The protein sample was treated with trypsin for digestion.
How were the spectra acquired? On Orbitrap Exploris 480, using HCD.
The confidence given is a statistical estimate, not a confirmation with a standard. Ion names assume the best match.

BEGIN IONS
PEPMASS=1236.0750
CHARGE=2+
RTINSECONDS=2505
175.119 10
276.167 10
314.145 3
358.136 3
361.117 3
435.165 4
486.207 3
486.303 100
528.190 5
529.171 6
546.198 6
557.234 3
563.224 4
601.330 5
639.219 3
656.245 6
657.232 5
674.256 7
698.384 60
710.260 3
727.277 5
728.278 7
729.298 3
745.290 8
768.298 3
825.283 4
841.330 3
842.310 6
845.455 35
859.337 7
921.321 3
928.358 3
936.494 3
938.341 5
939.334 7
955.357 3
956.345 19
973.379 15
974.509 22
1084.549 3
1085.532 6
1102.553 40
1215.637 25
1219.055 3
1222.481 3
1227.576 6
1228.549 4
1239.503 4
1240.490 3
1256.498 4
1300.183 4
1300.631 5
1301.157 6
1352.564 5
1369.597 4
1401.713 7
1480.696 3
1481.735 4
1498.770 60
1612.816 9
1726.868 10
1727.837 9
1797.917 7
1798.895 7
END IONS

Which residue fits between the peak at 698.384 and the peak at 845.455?
Peak-to-peak difference 147.071; matches phenylalanine (F), residue mass 147.068.

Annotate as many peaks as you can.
{"175.119": "y1", "276.167": "y2", "314.145": "internal GQQ", "358.136": "internal GDGQ", "361.117": "b4", "486.303": "y4", "528.190": "b6-H2O", "529.171": "b6-NH3", "546.198": "b6", "601.330": "y5", "656.245": "b7-H2O", "657.232": "b7-NH3", "674.256": "b7", "698.384": "y6", "727.277": "b8-H2O", "745.290": "b8", "841.330": "b9-H2O", "842.310": "b9-NH3", "845.455": "y7", "859.337": "b9", "956.345": "b10-NH3", "973.379": "b10", "1084.549": "y9-H2O", "1085.532": "y9-NH3", "1102.553": "y9", "1215.637": "y10", "1352.564": "b13-NH3", "1369.597": "b13", "1401.713": "y11", "1481.735": "y12-NH3", "1498.770": "y12", "1612.816": "y13", "1726.868": "y14"}

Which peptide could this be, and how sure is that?
GMGDGQQANNPWLQEFPDPITR
Reliability: 0.99

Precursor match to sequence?
Taking 1236.0741 as the calculated m/z, the error equals +0.8 ppm.